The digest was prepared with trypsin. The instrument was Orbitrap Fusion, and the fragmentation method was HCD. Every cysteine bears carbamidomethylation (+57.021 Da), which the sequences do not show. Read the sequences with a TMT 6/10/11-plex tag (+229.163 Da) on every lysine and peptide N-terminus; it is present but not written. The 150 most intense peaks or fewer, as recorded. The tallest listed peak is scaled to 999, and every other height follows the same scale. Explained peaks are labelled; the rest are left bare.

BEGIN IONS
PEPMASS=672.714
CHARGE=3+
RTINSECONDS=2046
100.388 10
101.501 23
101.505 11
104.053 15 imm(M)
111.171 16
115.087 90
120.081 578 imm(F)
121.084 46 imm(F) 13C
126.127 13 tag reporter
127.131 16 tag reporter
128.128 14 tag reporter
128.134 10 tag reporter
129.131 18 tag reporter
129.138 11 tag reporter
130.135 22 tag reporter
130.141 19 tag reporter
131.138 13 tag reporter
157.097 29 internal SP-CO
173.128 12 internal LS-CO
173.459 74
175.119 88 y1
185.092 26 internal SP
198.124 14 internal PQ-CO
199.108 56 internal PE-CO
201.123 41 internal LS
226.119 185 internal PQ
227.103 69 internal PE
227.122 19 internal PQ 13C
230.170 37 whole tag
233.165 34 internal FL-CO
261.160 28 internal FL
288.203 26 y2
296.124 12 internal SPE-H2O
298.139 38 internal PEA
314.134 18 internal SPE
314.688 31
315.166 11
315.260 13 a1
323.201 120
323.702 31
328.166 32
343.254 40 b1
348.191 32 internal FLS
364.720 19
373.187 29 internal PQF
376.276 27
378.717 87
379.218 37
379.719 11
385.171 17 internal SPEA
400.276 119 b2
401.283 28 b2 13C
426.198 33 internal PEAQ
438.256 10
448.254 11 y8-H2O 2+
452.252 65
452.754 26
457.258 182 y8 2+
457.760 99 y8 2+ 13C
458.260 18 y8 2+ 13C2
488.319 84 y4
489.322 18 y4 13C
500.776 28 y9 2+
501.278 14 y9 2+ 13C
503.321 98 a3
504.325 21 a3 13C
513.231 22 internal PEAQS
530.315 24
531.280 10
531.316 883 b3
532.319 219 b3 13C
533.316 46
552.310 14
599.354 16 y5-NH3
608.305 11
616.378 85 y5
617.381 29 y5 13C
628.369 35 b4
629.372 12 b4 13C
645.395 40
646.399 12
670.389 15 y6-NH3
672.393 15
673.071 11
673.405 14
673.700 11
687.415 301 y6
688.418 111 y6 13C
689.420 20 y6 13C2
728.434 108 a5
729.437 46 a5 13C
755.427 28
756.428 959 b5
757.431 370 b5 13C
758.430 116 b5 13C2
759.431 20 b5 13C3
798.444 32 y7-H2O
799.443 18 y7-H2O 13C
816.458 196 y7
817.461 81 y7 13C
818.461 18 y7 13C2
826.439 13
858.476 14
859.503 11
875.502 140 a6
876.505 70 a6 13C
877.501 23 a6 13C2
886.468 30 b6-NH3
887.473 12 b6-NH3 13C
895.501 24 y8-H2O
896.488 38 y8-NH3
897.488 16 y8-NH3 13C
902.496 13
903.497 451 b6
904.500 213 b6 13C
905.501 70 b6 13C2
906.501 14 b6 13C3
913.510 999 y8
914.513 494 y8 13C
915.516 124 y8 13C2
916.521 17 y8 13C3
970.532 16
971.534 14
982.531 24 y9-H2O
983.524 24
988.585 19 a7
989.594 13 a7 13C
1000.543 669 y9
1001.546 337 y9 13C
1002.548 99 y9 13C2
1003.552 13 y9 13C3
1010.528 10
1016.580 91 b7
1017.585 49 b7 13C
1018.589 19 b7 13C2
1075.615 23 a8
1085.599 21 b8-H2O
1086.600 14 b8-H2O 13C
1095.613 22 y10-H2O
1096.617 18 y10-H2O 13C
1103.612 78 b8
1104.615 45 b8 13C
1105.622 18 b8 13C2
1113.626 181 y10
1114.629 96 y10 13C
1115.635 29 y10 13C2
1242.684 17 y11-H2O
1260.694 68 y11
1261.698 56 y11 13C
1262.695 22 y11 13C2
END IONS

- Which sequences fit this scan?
  LGMPQFLSPEAQSLLR
Confidence: almost certain, 99%

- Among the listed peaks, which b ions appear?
  b1, b2, b3, b4, b5, b6, b7 and b8.

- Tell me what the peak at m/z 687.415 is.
  The ion y6 gives the peak at m/z 687.415; it corresponds to the last 6 residues (AQSLLR), charge 1+.

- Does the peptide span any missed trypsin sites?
  None were missed.

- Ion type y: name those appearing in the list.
  y1, y2, y4, y5, y6, y7, y8, y9, y10 and y11.